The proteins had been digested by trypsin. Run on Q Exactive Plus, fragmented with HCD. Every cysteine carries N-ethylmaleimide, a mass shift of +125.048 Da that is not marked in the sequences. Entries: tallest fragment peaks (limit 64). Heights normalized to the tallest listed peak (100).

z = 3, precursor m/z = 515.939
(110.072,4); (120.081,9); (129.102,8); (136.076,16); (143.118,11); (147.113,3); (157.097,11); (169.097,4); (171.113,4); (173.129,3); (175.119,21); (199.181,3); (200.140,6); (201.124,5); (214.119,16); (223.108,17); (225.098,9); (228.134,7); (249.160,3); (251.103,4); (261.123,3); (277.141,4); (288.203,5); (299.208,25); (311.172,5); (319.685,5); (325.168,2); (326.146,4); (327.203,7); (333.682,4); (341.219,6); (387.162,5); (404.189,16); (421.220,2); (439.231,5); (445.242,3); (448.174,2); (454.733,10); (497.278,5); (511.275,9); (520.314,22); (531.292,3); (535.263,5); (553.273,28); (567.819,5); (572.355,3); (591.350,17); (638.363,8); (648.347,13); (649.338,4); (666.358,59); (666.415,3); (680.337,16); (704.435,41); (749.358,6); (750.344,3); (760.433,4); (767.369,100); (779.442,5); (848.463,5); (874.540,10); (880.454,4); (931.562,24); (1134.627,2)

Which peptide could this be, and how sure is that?
SHTLNLISYINDR
P(correct): 99%

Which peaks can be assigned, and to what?
110.072: imm(H)
136.076: imm(Y)
173.129: internal IS-CO
175.119: y(1)
200.140: internal LN-CO
201.124: internal IS
223.108: internal SY-CO
225.098: b(2)
228.134: internal LN
251.103: internal SY
277.141: b(5)++
325.168: b(6)-NH3++
326.146: b(3)
333.682: b(6)++
341.219: internal LNL
387.162: y(3)-NH3
404.189: y(3)
421.220: b(4)-H2O
439.231: b(4)
535.263: b(5)-H2O
553.273: b(5)
638.363: a(6)
648.347: b(6)-H2O
649.338: b(6)-NH3
666.358: b(6)
680.337: y(5)
749.358: y(6)-H2O
750.344: y(6)-NH3
767.369: y(6)
779.442: b(7)
848.463: b(8)-H2O
880.454: y(7)
Probable co-eluting peptide: VGGILAPYLK (2+), giving y(1) 147.113, b(2) 157.097, b(3) 214.119, b(4) 327.203, y(4) 520.314, y(5) 591.350, y(6) 704.435, y(8) 874.540, y(9) 931.562